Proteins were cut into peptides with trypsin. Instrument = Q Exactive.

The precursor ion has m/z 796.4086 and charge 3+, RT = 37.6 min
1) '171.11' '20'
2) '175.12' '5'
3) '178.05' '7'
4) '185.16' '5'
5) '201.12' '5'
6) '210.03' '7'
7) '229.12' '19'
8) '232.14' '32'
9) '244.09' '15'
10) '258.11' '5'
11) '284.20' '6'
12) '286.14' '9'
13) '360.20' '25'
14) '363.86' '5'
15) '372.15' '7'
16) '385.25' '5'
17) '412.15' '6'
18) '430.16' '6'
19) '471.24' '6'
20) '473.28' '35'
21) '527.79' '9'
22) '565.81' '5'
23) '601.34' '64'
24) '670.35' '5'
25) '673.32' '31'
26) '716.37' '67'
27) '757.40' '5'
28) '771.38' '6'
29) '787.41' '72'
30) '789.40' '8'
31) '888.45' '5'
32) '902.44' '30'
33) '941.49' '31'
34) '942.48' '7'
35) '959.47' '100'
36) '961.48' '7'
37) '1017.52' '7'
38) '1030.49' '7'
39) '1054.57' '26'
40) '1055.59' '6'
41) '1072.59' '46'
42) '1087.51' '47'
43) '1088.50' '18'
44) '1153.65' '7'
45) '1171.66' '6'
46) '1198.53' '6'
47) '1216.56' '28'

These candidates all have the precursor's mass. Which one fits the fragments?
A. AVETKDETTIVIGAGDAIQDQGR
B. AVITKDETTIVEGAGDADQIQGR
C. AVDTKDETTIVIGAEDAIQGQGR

Choice B (AVITKDETTIVEGAGDADQIQGR). The counts of b and y ions that match are 11 for A, 18 for B and 5 for C.

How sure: very high, 99%
Annotated peaks:
y1 175.12
y2 232.14
y3 360.20
y4 473.28
y5 601.34
y6 716.37
y7 787.41
y8 902.44
y9 959.47
y10 1030.49
y11 1087.51
y12 1216.56
b2 171.11
b3 284.20
b4 385.25
b7 757.40
b10 1072.59
b11 1171.66
y12-H2O 1198.53
b9-H2O 941.49
b9-NH3 942.48
b9-H2O²⁺ 471.24
b10-H2O 1054.57
b10-H2O²⁺ 527.79
b11-H2O 1153.65
b13-H2O²⁺ 670.35
int VE-CO 201.12
int VE 229.12
int DQ 244.09
int EGA 258.11
int VEG 286.14
int DADQ 430.16